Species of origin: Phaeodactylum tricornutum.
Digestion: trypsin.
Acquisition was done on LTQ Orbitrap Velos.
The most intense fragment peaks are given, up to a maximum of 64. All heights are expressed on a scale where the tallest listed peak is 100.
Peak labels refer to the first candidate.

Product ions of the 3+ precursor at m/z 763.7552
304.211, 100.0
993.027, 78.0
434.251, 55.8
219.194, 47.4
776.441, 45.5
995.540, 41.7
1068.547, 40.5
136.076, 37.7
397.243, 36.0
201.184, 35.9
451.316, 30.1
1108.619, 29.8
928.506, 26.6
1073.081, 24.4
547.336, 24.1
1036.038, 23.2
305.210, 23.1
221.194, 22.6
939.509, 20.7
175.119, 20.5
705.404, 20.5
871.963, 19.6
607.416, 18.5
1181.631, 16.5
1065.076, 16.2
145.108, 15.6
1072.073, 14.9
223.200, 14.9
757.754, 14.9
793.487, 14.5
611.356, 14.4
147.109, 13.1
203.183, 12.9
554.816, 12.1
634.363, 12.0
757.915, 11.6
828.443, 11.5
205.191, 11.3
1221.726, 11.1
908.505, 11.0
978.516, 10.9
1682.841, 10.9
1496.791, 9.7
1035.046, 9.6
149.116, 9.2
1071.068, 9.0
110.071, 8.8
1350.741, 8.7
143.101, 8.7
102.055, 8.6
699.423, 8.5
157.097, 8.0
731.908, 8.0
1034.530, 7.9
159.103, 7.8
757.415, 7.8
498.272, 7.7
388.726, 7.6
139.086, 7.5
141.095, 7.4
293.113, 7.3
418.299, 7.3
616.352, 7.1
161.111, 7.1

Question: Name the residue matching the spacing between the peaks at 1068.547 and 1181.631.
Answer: The gap comes to 113.084. The residue that fits is leucine or isoleucine (L/I), residue mass 113.084.

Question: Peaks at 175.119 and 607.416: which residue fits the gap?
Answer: The difference is 432.297, which corresponds to lysine (K) with an iTRAQ 8-plex tag, residue mass 432.300.

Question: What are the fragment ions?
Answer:
102.055,imm(E)
136.076,imm(Y)
175.119,y1
293.113,YE internal
304.211,y2++
305.210,intact tag
388.726,y4-NH3++
397.243,y4++
434.251,b1
498.272,y6++
547.336,b2
554.816,y7++
607.416,y2
611.356,y8++
616.352,b3-H2O
634.363,b3
705.404,b4
757.415,y10++
757.754,p-H2O+++
757.915,y10++ iso1
776.441,b5
793.487,y4
828.443,y12++
871.963,y13++
908.505,y5
928.506,y14++
939.509,b6
978.516,y6-NH3
995.540,y6
1068.547,b7
1108.619,y7
1181.631,b8
1350.741,y9
1496.791,b11
1682.841,b13

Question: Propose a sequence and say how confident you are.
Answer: (itraq8)-EISAAYEILSDADK(itraq8)R
Est. probability: 0.99
Close rivals: -

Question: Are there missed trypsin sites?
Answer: 1, C-terminal to K14.

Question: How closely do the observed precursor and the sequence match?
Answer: The calculated m/z equals 763.7564; accordingly, the error equals -1.6 ppm.